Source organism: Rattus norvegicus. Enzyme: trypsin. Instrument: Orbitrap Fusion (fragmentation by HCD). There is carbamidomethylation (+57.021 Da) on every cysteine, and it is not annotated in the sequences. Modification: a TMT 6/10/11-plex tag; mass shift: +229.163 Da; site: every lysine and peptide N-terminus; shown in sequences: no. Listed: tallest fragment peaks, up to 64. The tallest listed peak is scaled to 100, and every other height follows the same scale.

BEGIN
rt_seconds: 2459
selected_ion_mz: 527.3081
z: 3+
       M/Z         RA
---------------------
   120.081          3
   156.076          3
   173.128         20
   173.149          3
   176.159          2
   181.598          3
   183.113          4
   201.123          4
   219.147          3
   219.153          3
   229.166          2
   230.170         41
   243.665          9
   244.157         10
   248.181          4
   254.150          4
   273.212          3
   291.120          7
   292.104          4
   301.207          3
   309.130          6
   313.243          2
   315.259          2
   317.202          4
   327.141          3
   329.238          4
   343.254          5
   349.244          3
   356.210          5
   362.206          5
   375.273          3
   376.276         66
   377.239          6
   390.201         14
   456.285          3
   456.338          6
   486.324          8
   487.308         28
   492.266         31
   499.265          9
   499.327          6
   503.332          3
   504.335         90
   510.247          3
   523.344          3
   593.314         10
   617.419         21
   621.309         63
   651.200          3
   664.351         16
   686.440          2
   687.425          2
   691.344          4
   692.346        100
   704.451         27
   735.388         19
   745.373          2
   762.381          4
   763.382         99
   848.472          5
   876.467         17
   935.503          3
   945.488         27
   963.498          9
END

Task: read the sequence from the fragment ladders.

The precursor, m/z 527.3081 with charge state 3+, has neutral mass 1578.902 Da.

Here is the y series, read from the C-terminus and starting from water plus a proton (19.018):
y1 376.276: +357.258 = K(+229.16)
y2 504.335: +128.059 = Q
y3 617.419: +113.084 = L/I
y4 704.451: +87.032 = S
How far from the last y ion to MH+? 875.46 = an unread stretch

b ions in order from the N-terminus, measured from a proton (1.007):
b1 377.239: +376.232 = F with the terminal +229.16
b2 492.266: +115.027 = D
b3 621.309: +129.043 = E
b4 692.346: +71.037 = A
b5 763.382: +71.036 = A
b6 876.467: +113.085 = L/I
b7 963.498: +87.031 = S
Remainder from the last b ion to MH+ minus water: 598.40 = an unread stretch

Matched to FDEAALSIQK, 1578.902 Da calc. The ladders do not distinguish L from I.

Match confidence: 99%
Fragment matches: b4 = 692.346, b5 = 763.382, y2 = 504.335, y1 = 376.276, b3 = 621.309, cleaved tag = 230.170, b2 = 492.266, y2-NH3 = 487.308, y4 = 704.451, b7-H2O = 945.488, y3 = 617.419, int. LS-CO = 173.128, a5 = 735.388, b6 = 876.467, a4 = 664.351, a3 = 593.314, y2-NH3++ = 244.157, b7 = 963.498, y2-H2O = 486.324, b1 = 377.239, a6 = 848.472, int. LS = 201.123, int. LS-H2O = 183.113, imm F = 120.081, a7 = 935.503, a1 = 349.244, y4-H2O = 686.440, y4-NH3 = 687.425, b5-H2O = 745.373